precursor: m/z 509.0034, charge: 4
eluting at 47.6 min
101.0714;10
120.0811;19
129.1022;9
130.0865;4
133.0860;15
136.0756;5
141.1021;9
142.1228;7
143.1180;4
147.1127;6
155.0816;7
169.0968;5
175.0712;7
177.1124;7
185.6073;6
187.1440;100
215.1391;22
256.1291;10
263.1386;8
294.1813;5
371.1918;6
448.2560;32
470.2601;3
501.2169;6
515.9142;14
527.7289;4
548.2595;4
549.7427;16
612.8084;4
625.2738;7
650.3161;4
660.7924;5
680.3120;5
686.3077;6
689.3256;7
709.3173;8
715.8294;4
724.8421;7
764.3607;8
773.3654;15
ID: TISSVPAGSSLTLAFDPGFK, carrying a calcium ion in place of two protons (+37.947 Da) at an undetermined site
Conf.: 0.40
Next best: none close
Annotated peaks: a2 187.1440, y4 448.2560, b2 215.1391, immonium F 120.0811, y15^2+ 773.3654, y1-18 129.1022, int(PA-28) 141.1021, y15-18^2+ 764.3607, int(SS) 175.0712, y14^2+ 724.8421, y13^2+ 689.3256, int(PG) 155.0816, b4-18 371.1918, y1 147.1127, y13-18^2+ 680.3120, int(PA) 169.0968, y2 294.1813, y14-18^2+ 715.8294, y1-17 130.0865, b5-18 470.2601

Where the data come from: The sample material stems from Salmo salar. Conditions of this sample: material: blood serum. The sample was digested using trypsin. The measurements used Q Exactive as the mass spectrometer and HCD for fragmentation.